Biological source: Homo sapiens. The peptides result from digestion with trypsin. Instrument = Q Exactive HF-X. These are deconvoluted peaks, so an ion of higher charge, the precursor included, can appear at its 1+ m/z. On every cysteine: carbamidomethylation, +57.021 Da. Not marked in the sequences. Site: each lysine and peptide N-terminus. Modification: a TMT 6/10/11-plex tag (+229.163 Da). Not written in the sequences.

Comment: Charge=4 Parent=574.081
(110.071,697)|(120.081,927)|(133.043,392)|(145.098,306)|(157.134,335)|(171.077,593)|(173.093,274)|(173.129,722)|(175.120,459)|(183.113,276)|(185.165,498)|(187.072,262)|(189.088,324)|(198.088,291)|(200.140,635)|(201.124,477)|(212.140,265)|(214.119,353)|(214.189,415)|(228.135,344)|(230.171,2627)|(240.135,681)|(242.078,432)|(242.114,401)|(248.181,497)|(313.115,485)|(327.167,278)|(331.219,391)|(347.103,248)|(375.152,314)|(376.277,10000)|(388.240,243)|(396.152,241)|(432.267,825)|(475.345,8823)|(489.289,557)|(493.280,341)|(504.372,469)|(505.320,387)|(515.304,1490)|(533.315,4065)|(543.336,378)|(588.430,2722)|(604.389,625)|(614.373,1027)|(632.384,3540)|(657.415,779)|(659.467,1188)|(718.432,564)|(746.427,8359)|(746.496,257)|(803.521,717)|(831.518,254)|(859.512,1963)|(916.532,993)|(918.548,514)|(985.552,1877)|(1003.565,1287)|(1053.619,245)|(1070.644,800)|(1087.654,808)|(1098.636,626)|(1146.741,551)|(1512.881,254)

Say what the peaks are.
ion	m/z
y1	376.277
y2	475.345
y3	588.430
y4	659.467
y5	746.496
y6	803.521
y7	918.548
b1	331.219
b2	432.267
b3	533.315
b4	632.384
b5	746.427
b6	859.512
b7	916.532
b8	1003.565
b3-H2O	515.304
b4-H2O	614.373
b8-H2O	985.552
b9-H2O	1098.636
a3	505.320
a4	604.389
a5	718.432
a6	831.518
int(TA-CO)	145.098
int(ST-H2O)	171.077
int(TA)	173.093
int(TV-CO)	173.129
int(TV-H2O)	183.113
int(AD)	187.072
int(ST)	189.088
int(NI-CO)	200.140
int(TV)	201.124
int(VN)	214.119
int(NI)	228.135
int(STAD)	375.152
intact tag	230.171

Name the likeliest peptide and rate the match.
TTTVNIGSISTADGSALVK
How sure: near certain, 99%

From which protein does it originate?
Exosome complex component RRP43 (EXOSC8, Q96B26), residues 34 to 52.